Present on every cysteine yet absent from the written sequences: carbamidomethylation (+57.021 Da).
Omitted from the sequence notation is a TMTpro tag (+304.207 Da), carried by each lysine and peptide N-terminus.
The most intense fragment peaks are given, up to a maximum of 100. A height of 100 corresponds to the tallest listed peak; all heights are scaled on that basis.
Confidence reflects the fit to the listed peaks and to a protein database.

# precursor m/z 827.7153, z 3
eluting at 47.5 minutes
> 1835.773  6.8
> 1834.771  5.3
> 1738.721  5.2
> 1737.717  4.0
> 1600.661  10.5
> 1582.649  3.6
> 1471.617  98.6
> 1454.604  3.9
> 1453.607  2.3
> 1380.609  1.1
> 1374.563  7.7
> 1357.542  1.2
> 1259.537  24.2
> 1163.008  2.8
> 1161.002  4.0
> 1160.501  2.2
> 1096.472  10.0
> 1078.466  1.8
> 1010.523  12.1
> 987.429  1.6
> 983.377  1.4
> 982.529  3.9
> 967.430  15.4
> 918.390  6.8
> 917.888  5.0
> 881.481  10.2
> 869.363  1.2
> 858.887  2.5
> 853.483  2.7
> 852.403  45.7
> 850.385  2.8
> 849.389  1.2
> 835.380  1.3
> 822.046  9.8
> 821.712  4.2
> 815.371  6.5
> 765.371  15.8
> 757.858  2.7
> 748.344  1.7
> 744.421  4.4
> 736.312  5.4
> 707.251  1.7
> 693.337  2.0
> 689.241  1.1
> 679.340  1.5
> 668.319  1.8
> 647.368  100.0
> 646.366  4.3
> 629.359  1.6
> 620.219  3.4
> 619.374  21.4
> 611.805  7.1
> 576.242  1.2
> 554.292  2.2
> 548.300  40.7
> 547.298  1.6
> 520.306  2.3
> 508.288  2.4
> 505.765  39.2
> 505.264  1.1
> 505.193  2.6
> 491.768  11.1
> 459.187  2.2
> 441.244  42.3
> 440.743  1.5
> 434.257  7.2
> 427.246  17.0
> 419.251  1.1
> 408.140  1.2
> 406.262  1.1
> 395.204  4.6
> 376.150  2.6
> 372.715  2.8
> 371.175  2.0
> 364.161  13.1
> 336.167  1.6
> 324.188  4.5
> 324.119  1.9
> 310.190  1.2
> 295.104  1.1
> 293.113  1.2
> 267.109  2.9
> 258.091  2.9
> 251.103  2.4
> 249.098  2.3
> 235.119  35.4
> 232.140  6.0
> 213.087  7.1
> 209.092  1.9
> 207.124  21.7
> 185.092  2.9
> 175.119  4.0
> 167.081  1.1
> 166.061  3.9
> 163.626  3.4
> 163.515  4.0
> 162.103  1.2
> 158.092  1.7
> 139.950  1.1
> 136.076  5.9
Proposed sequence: ENVPHEPDYEDSPCLYGR 99%
Molecular formula: C101[13C]7H158N26[15N]2O37S | Calculated monoisotopic mass: 2480.1239 Da | Mass error: +0.1 ppm | Explained intensity: 89% | Bonds covered: 17 of 17 | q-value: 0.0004 | Protein: Phosphatase and actin regulator 1 (Phactr1, Q2M3X8) | Species: Mus musculus | Observed mass: 2480.124 Da
Interpreted peaks: 136.076 Imm-Y | 158.092 y1-NH3+ | 167.081 internal SP-H2O | 175.119 y1+ | 185.092 internal SP | 207.124 internal PH-CO | 213.087 internal PD | 232.140 y2+ | 235.119 internal PH | 249.098 internal HE-H2O | 258.091 internal PC | 267.109 internal HE | 293.113 internal YE | 364.161 internal PHE | 371.175 internal PCL | 376.150 internal PDY | 395.204 y3+ | 406.262 a1+ | 408.140 internal DYE | 434.257 b1+ | 441.244 b5++ | 505.193 internal EPDY | 505.765 b6++ | 508.288 y4+ | 520.306 a2+ | 548.300 b2+ | 554.292 b7++ | 576.242 internal PHEPD | 611.805 b8++ | 619.374 a3+ | 620.219 internal PDYED | 629.359 b3-H2O+ | 647.368 b3+ | 668.319 y5+ | 693.337 b9++ | 707.251 internal PDYEDS | 736.312 y12++ | 744.421 b4+ | 748.344 y6-NH3+ | 757.858 b10++ | 765.371 y6+ | 815.371 b11++ | 821.712 precursor-H2O+++ | 822.046 precursor-NH3+++ | 835.380 y7-NH3+ | 852.403 y7+ | 853.483 a5+ | 858.887 b12++ | 869.363 y14++ | 881.481 b5+ | 917.888 y15++ | 918.390 y15++ isotope | 967.430 y8+ | 982.529 a6+ | 987.429 b14++ | 1010.523 b6+ | 1078.466 y9-H2O+ | 1096.472 y9+ | 1259.537 y10+ | 1357.542 y11-NH3+ | 1374.563 y11+ | 1453.607 y12-H2O+ | 1454.604 y12-H2O+ isotope | 1471.617 y12+ | 1582.649 y13-H2O+ | 1600.661 y13+ | 1737.717 y14+ | 1738.721 y14+ isotope | 1834.771 y15+ | 1835.773 y15+ isotope

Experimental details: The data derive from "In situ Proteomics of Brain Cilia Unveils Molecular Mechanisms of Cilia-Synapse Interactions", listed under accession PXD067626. The sample originates from Mus musculus. Digestion of the proteins employed trypsin. The fragmentation method was HCD.